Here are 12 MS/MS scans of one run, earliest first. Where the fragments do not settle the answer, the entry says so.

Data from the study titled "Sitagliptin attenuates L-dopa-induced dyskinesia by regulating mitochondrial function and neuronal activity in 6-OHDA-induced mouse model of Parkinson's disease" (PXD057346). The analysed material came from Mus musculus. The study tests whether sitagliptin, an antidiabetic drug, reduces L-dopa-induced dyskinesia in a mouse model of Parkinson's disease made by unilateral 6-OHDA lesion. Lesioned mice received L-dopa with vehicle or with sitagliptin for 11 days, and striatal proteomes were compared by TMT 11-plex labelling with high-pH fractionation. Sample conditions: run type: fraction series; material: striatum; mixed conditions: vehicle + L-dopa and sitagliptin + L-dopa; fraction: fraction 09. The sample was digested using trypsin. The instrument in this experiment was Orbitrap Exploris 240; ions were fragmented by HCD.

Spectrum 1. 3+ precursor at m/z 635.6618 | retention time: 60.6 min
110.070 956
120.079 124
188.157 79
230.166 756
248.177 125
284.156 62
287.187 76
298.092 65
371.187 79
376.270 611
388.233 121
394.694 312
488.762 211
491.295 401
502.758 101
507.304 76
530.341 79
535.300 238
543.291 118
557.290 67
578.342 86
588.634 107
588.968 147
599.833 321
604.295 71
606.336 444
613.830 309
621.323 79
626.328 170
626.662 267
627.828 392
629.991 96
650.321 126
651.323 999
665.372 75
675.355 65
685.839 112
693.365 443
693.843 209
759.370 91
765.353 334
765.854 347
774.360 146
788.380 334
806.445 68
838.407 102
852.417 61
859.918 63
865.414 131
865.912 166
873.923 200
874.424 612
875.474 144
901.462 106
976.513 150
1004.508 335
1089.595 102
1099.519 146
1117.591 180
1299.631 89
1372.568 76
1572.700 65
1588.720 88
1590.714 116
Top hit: [TMT6plex]-GTFASLS[Dehydrated]ELHC[Carbamidomethyl]DK[TMT6plex] [medium, 80%]; else [TMT6plex]-GTFASLSE[Dehydrated]LHC[Carbamidomethyl]DK[TMT6plex] [very low, 10%]
Peak assignments for the leading candidate: 376.270 -> y(1), 491.295 -> y(2), 651.323 -> y(3), 788.380 -> y(4), 394.694 -> y(4)²⁺, 901.462 -> y(5), 1099.519 -> y(7), 1299.631 -> y(9), 650.321 -> y(9)²⁺, 685.839 -> y(10)²⁺, 759.370 -> y(11)²⁺, 287.187 -> b(1), 388.233 -> b(2), 535.300 -> b(3), 606.336 -> b(4), 693.365 -> b(5), 806.445 -> b(6), 875.474 -> b(7), 1004.508 -> b(8), 1117.591 -> b(9), 627.828 -> b(10)²⁺, 765.353 -> b(12)²⁺, 675.355 -> b(5)-H2O, 507.304 -> a(3), 578.342 -> a(4), 665.372 -> a(5), 976.513 -> a(8), 1089.595 -> a(9), 298.092 -> int(HC[Carbamidomethyl]), 110.070 -> immonium H, 120.079 -> immonium F, 230.166 -> cleaved tag, 765.854 -> b(12)²⁺+i

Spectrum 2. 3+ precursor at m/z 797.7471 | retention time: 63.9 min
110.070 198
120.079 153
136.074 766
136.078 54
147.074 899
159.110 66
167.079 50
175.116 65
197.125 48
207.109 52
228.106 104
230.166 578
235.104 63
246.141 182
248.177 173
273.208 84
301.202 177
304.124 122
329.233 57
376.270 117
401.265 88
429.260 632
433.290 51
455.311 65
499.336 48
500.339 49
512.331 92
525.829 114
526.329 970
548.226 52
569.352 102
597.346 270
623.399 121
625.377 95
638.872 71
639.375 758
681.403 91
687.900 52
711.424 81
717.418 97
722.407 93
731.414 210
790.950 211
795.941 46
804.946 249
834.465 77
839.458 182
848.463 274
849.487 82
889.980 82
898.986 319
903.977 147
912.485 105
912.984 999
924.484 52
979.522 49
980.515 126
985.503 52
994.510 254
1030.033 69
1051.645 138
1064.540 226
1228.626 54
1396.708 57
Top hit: [TMT6plex]-AQPAPK[TMT6plex]PEPSFSEYASVQ [high, 99%]
Peak assignments: 147.074 -> y(1), 246.141 -> y(2), 301.202 -> b(1), 429.260 -> b(2), 597.346 -> b(4), 1051.645 -> b(6), 526.329 -> b(6)²⁺, 639.375 -> b(8)²⁺, 687.900 -> b(9)²⁺, 731.414 -> b(10)²⁺, 804.946 -> b(11)²⁺, 848.463 -> b(12)²⁺, 912.984 -> b(13)²⁺, 994.510 -> b(14)²⁺, 1030.033 -> b(15)²⁺, 722.407 -> b(10)-H2O²⁺, 795.941 -> b(11)-H2O²⁺, 839.458 -> b(12)-H2O²⁺, 903.977 -> b(13)-H2O²⁺, 985.503 -> b(14)-H2O²⁺, 1064.540 -> b(16)-H2O²⁺, 273.208 -> a(1), 401.265 -> a(2), 569.352 -> a(4), 207.109 -> int(SF-CO), 235.104 -> int(SF), 455.311 -> int(PK[TMT6plex]), 548.226 -> int(PSFSE), 623.399 -> int(PAPK[TMT6plex]), 681.403 -> int(PK[TMT6plex]PE), 849.487 -> int(PAPK[TMT6plex]PE), 120.079 -> immonium F, 136.074 -> immonium Y, 230.166 -> cleaved tag

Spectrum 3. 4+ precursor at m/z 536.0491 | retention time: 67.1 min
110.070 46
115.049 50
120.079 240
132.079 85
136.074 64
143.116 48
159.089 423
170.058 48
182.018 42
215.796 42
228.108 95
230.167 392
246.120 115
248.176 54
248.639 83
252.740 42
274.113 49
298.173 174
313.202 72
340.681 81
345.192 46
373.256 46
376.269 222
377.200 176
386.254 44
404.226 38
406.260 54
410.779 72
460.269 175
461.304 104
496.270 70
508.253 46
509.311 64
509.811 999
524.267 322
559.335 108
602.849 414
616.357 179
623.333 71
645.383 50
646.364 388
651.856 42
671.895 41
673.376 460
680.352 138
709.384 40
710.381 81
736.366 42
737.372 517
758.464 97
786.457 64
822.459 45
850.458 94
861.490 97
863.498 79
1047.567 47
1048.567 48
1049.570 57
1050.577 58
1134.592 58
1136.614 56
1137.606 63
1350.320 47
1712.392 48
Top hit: [TMT6plex]-M[Oxidation]FVGGLSWD[Dehydrated]TSK[TMT6plex]K[TMT6plex] [medium, 80%]; else [TMT6plex]-M[Oxidation]FVGGLSWDT[Dehydrated]SK[TMT6plex]K[TMT6plex] [very low, 5%]
Peak assignments for the leading candidate: 376.269 -> y(1), 410.779 -> y(3)²⁺, 461.304 -> y(4)²⁺, 509.811 -> y(5)²⁺, 602.849 -> y(6)²⁺, 646.364 -> y(7)²⁺, 377.200 -> b(1), 524.267 -> b(2), 623.333 -> b(3), 680.352 -> b(4), 737.372 -> b(5), 850.458 -> b(6), 460.269 -> b(2)-CH4SO, 559.335 -> b(3)-CH4SO, 616.357 -> b(4)-CH4SO, 673.376 -> b(5)-CH4SO, 786.457 -> b(6)-CH4SO, 496.270 -> a(2), 709.384 -> a(5), 822.459 -> a(6), 115.049 -> int(GG), 246.120 -> int(SW-CO), 274.113 -> int(SW), 120.079 -> immonium F, 159.089 -> immonium W, 230.167 -> cleaved tag

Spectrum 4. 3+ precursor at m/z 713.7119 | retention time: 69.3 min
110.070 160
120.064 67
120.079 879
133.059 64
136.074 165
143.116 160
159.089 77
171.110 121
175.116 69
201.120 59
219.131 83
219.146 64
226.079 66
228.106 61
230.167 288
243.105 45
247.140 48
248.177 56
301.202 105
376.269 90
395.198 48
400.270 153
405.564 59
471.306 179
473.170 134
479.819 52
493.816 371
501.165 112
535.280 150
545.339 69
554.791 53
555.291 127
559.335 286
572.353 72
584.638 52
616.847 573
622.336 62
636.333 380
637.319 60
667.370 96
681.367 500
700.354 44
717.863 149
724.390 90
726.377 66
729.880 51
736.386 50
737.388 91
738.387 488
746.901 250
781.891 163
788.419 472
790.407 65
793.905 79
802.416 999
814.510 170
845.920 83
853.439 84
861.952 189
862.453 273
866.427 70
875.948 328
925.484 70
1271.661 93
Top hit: [TMT6plex]-AVATGK[TMT6plex]MDENQFVAVT [high, 99%]
Peak assignments: 120.064 -> y(1), 219.131 -> y(2), 301.202 -> b(1), 400.270 -> b(2), 471.306 -> b(3), 572.353 -> b(4), 493.816 -> b(6)²⁺, 559.335 -> b(7)²⁺, 616.847 -> b(8)²⁺, 681.367 -> b(9)²⁺, 738.387 -> b(10)²⁺, 802.416 -> b(11)²⁺, 875.948 -> b(12)²⁺, 925.484 -> b(13)²⁺, 201.120 -> y(2)-H2O, 729.880 -> b(10)-NH3²⁺, 793.905 -> b(11)-NH3²⁺, 143.116 -> int(VA-CO), 171.110 -> int(VA), 219.146 -> int(FV-CO), 243.105 -> int(NQ), 247.140 -> int(FV), 120.079 -> immonium F, 230.167 -> cleaved tag

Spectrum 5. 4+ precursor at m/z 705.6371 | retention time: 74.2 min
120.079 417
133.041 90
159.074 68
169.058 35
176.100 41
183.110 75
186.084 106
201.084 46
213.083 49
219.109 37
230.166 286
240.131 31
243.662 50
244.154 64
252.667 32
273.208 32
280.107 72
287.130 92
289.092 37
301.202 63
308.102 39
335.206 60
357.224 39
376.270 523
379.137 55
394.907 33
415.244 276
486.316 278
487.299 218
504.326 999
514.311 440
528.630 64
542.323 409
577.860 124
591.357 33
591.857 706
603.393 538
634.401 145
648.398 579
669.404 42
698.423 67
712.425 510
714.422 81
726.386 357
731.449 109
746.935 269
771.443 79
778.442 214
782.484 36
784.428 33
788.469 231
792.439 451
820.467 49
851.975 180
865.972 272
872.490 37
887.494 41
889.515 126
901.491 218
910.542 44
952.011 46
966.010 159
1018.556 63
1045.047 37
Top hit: [TMT6plex]-ANVPN[Deamidated]K[TMT6plex]VIQC[Carbamidomethyl]FAETGQVQK[TMT6plex] [high, 98%]
Peak assignments: 376.270 -> y(1), 504.326 -> y(2), 252.667 -> y(2)²⁺, 603.393 -> y(3), 731.449 -> y(4), 788.469 -> y(5), 889.515 -> y(6), 1018.556 -> y(7), 301.202 -> b(1), 415.244 -> b(2), 514.311 -> b(3), 726.386 -> b(5), 542.323 -> b(6)²⁺, 591.857 -> b(7)²⁺, 648.398 -> b(8)²⁺, 712.425 -> b(9)²⁺, 792.439 -> b(10)²⁺, 865.972 -> b(11)²⁺, 901.491 -> b(12)²⁺, 966.010 -> b(13)²⁺, 1045.047 -> b(15)²⁺, 487.299 -> y(2)-NH3, 244.154 -> y(2)-NH3²⁺, 714.422 -> y(4)-NH3, 771.443 -> y(5)-NH3, 872.490 -> y(6)-NH3, 273.208 -> a(1), 486.316 -> a(3), 159.074 -> int(TG), 186.084 -> int(GQ), 201.084 -> int(AE), 213.083 -> int(PN[Deamidated]), 219.109 -> int(FA), 280.107 -> int(C[Carbamidomethyl]F-CO), 287.130 -> int(TGQ), 289.092 -> int(QC[Carbamidomethyl]), 308.102 -> int(C[Carbamidomethyl]F), 379.137 -> int(C[Carbamidomethyl]FA), 669.404 -> int(VPN[Deamidated]K[TMT6plex]), 782.484 -> int(PN[Deamidated]K[TMT6plex]VI), 910.542 -> int(PN[Deamidated]K[TMT6plex]VIQ), 120.079 -> immonium F, 133.041 -> immonium C(cam), 230.166 -> cleaved tag

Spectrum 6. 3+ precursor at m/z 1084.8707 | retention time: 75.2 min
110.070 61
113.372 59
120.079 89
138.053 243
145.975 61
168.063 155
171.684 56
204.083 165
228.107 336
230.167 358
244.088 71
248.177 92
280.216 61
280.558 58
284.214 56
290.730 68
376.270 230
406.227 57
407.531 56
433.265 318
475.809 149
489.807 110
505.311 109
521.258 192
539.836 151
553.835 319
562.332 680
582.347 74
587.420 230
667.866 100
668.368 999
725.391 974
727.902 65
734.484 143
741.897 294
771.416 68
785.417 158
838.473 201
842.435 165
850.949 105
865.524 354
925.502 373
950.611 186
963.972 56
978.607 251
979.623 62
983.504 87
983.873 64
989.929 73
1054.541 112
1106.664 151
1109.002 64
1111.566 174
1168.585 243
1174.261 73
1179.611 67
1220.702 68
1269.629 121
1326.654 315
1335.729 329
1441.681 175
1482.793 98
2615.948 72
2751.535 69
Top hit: [TMT6plex]-K[TMT6plex]FMIQGGDFSNQN[Deamidated]GTGGESIYGEK[TMT6plex] [fairly high, 90%]
Peak assignments: 376.270 -> y(1), 505.311 -> y(2), 562.332 -> y(3), 725.391 -> y(4), 838.473 -> y(5), 925.502 -> y(6), 1054.541 -> y(7), 1111.566 -> y(8), 1168.585 -> y(9), 1269.629 -> y(10), 1326.654 -> y(11), 1441.681 -> y(12), 587.420 -> b(1), 734.484 -> b(2), 865.524 -> b(3), 433.265 -> b(3)²⁺, 978.607 -> b(4), 489.807 -> b(4)²⁺, 1106.664 -> b(5), 553.835 -> b(5)²⁺, 582.347 -> b(6)²⁺, 1220.702 -> b(7), 1335.729 -> b(8), 668.368 -> b(8)²⁺, 1482.793 -> b(9), 741.897 -> b(9)²⁺, 785.417 -> b(10)²⁺, 842.435 -> b(11)²⁺, 963.972 -> b(13)²⁺, 950.611 -> a(4), 244.088 -> int(QN[Deamidated]), 120.079 -> immonium F, 230.167 -> cleaved tag

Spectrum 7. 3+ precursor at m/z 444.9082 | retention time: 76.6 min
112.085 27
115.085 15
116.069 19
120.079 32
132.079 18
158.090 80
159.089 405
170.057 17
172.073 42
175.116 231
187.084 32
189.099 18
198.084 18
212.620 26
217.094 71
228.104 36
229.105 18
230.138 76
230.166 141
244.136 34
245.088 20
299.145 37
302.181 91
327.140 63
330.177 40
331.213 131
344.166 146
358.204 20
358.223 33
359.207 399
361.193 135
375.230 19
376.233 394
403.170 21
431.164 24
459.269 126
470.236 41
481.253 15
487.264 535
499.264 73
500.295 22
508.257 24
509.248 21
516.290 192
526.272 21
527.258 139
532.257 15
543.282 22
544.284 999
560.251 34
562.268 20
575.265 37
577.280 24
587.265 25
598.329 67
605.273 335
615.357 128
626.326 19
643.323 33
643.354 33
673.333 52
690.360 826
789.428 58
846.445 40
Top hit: [TMT6plex]-EQGVLS[Dehydrated]FWR [fairly high, 90%]
Peak assignments: 175.116 -> y(1), 361.193 -> y(2), 508.257 -> y(3), 577.280 -> y(4), 690.360 -> y(5), 789.428 -> y(6), 846.445 -> y(7), 359.207 -> b(1), 487.264 -> b(2), 544.284 -> b(3), 643.354 -> b(4), 158.090 -> y(1)-NH3, 344.166 -> y(2)-NH3, 560.251 -> y(4)-NH3, 673.333 -> y(5)-NH3, 470.236 -> b(2)-NH3, 526.272 -> b(3)-H2O, 527.258 -> b(3)-NH3, 626.326 -> b(4)-NH3, 331.213 -> a(1), 459.269 -> a(2), 516.290 -> a(3), 615.357 -> a(4), 189.099 -> int(S[Dehydrated]F-CO), 217.094 -> int(S[Dehydrated]F), 330.177 -> int(LS[Dehydrated]F), 403.170 -> int(S[Dehydrated]FW), 112.085 -> immonium R-NH3, 120.079 -> immonium F, 159.089 -> immonium W, 230.166 -> cleaved tag

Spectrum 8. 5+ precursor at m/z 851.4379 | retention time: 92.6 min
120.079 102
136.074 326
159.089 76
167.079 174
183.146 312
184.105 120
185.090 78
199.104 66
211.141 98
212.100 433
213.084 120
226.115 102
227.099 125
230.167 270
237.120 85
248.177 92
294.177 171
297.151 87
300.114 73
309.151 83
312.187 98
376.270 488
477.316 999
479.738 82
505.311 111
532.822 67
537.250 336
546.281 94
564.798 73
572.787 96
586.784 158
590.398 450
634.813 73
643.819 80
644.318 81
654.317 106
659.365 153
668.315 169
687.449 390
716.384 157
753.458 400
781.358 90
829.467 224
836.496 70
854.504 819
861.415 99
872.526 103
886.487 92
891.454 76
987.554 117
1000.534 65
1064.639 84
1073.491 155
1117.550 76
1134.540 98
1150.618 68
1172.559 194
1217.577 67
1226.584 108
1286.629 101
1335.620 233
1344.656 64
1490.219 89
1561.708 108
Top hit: PDSWDK[TMT6plex]DVYPEPPSRTPAPSPQTSLPNPITYLTK[TMT6plex] [fairly high, 90%]
Peak assignments: 376.270 -> y(1), 477.316 -> y(2), 590.398 -> y(3), 753.458 -> y(4), 854.504 -> y(5), 1064.639 -> y(7), 532.822 -> y(7)²⁺, 213.084 -> b(2), 300.114 -> b(3), 479.738 -> b(6)²⁺, 1073.491 -> b(7), 537.250 -> b(7)²⁺, 1172.559 -> b(8), 586.784 -> b(8)²⁺, 1335.620 -> b(9), 668.315 -> b(9)²⁺, 1561.708 -> b(11), 781.358 -> b(11)²⁺, 1134.540 -> b(18)²⁺, 1226.584 -> b(20)²⁺, 836.496 -> y(5)-H2O, 1217.577 -> b(20)-H2O²⁺, 185.090 -> a(2), 183.146 -> int(LP-CO), 184.105 -> int(PN-CO), 199.104 -> int(TP), 211.141 -> int(LP), 212.100 -> int(PN), 226.115 -> int(PQ), 227.099 -> int(PE), 294.177 -> int(PIT-H2O), 309.151 -> int(PNP), 312.187 -> int(PIT), 659.365 -> int(WDK[TMT6plex]), 136.074 -> immonium Y, 159.089 -> immonium W, 230.167 -> cleaved tag

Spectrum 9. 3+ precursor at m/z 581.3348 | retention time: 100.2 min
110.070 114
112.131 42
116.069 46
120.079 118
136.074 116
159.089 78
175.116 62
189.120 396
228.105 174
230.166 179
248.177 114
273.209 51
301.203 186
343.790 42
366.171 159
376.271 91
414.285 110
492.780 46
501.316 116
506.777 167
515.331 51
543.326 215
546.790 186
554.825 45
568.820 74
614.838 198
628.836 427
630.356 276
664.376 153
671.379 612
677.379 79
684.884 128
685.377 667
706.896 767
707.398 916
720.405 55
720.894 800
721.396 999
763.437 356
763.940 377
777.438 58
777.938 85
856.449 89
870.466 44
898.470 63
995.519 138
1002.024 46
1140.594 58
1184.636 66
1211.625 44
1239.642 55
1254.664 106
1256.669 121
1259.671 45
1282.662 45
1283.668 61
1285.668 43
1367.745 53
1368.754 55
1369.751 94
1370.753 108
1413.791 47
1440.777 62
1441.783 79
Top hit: [TMT6plex]-ALESPERPFLAILG [high, 99%]
Peak assignments: 189.120 -> y(2), 1441.783 -> y(13), 721.396 -> y(13)²⁺, 301.203 -> b(1), 414.285 -> b(2), 543.326 -> b(3), 630.356 -> b(4), 856.449 -> b(6), 506.777 -> b(7)²⁺, 1256.669 -> b(9), 628.836 -> b(9)²⁺, 1369.751 -> b(10), 685.377 -> b(10)²⁺, 1440.777 -> b(11), 720.894 -> b(11)²⁺, 777.438 -> b(12)²⁺, 995.519 -> b(7)-NH3, 546.790 -> b(8)-NH3²⁺, 1239.642 -> b(9)-NH3, 273.209 -> a(1), 515.331 -> a(3), 120.079 -> immonium F, 230.166 -> cleaved tag, 777.938 -> b(12)²⁺+i, 1370.753 -> b(10)+i

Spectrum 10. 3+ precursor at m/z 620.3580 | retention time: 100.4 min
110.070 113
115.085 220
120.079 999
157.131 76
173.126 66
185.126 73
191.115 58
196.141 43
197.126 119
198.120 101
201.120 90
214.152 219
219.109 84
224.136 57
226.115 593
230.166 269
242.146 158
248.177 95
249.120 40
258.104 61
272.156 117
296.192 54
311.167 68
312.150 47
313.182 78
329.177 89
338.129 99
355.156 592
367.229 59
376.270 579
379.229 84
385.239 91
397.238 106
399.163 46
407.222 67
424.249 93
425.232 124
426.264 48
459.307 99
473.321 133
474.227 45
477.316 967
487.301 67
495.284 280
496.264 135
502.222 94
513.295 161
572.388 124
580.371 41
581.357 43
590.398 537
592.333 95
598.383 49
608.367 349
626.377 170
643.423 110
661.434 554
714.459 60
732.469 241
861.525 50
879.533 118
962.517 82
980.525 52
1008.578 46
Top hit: QLSIALPQEFAALTK[TMT6plex] [high, 99%]
Peak assignments: 376.270 -> y(1), 477.316 -> y(2), 590.398 -> y(3), 661.434 -> y(4), 732.469 -> y(5), 879.533 -> y(6), 1008.578 -> y(7), 242.146 -> b(2), 329.177 -> b(3), 513.295 -> b(5), 626.377 -> b(6), 980.525 -> b(9), 459.307 -> y(2)-H2O, 572.388 -> y(3)-H2O, 643.423 -> y(4)-H2O, 714.459 -> y(5)-H2O, 861.525 -> y(6)-H2O, 224.136 -> b(2)-H2O, 311.167 -> b(3)-H2O, 312.150 -> b(3)-NH3, 424.249 -> b(4)-H2O, 425.232 -> b(4)-NH3, 495.284 -> b(5)-H2O, 496.264 -> b(5)-NH3, 608.367 -> b(6)-H2O, 962.517 -> b(9)-H2O, 214.152 -> a(2), 598.383 -> a(6), 157.131 -> int(IA-CO), 173.126 -> int(LS-CO), 185.126 -> int(IA), 191.115 -> int(FA-CO), 198.120 -> int(PQ-CO), 201.120 -> int(LS), 219.109 -> int(FA), 226.115 -> int(PQ), 258.104 -> int(QE), 272.156 -> int(SIA), 355.156 -> int(PQE), 385.239 -> int(LSIA), 502.222 -> int(PQEF), 120.079 -> immonium F, 230.166 -> cleaved tag

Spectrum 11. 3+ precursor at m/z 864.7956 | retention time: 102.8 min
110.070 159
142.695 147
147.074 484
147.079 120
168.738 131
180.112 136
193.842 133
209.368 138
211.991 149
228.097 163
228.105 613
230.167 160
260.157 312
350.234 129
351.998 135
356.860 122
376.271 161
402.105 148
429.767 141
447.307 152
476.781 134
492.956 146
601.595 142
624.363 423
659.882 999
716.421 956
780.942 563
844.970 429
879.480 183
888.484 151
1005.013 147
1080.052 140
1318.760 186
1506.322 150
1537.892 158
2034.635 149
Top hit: [TMT6plex]-VGK[TMT6plex]DELFALEQSC[Carbamidomethyl]AQVVLQ [fairly high, 90%]
Peak assignments: 147.074 -> y(1), 260.157 -> y(2), 429.767 -> b(4)²⁺, 624.363 -> b(7)²⁺, 1318.760 -> b(8), 659.882 -> b(8)²⁺, 716.421 -> b(9)²⁺, 780.942 -> b(10)²⁺, 844.970 -> b(11)²⁺, 888.484 -> b(12)²⁺, 879.480 -> b(12)-H2O²⁺, 230.167 -> cleaved tag

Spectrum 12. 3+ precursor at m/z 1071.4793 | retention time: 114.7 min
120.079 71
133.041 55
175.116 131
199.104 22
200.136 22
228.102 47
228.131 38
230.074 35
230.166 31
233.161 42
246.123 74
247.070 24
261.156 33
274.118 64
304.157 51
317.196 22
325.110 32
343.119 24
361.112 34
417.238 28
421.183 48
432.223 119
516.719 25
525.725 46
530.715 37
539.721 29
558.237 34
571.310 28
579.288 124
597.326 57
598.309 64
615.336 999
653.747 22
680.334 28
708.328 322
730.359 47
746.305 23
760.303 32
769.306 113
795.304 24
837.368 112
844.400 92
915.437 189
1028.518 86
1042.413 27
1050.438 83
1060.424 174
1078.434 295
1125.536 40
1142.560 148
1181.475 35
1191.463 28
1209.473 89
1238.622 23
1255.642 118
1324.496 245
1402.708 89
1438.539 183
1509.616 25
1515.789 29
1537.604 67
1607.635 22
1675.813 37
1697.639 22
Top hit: [TMT6plex]-SDFEEN[Ammonia-loss]GSMDNVC[Carbamidomethyl]LFLNLANDPTIER [medium, 70%]; else other [very low, 30%]
Peak assignments: 175.116 -> y(1), 304.157 -> y(2), 417.238 -> y(3), 615.336 -> y(5), 730.359 -> y(6), 844.400 -> y(7), 915.437 -> y(8), 1028.518 -> y(9), 1142.560 -> y(10), 1255.642 -> y(11), 1402.708 -> y(12), 1515.789 -> y(13), 1675.813 -> y(14), 317.196 -> b(1), 432.223 -> b(2), 579.288 -> b(3), 708.328 -> b(4), 837.368 -> b(5), 1078.434 -> b(8), 1209.473 -> b(9), 1324.496 -> b(10), 1438.539 -> b(11), 1537.604 -> b(12), 1697.639 -> b(13), 597.326 -> y(5)-H2O, 598.309 -> y(5)-NH3, 1125.536 -> y(10)-NH3, 1238.622 -> y(11)-NH3, 1060.424 -> b(8)-H2O, 1191.463 -> b(9)-H2O, 680.334 -> a(4), 1050.438 -> a(8), 1181.475 -> a(9), 1509.616 -> a(12), 199.104 -> int(PT), 200.136 -> int(LN-CO), 228.131 -> int(LN), 230.074 -> int(DN), 233.161 -> int(LF-CO), 246.123 -> int(C[Carbamidomethyl]L-CO), 247.070 -> int(MD), 261.156 -> int(LF), 274.118 -> int(C[Carbamidomethyl]L), 361.112 -> int(MDN), 421.183 -> int(C[Carbamidomethyl]LF), 120.079 -> immonium F, 133.041 -> immonium C(cam), 230.166 -> cleaved tag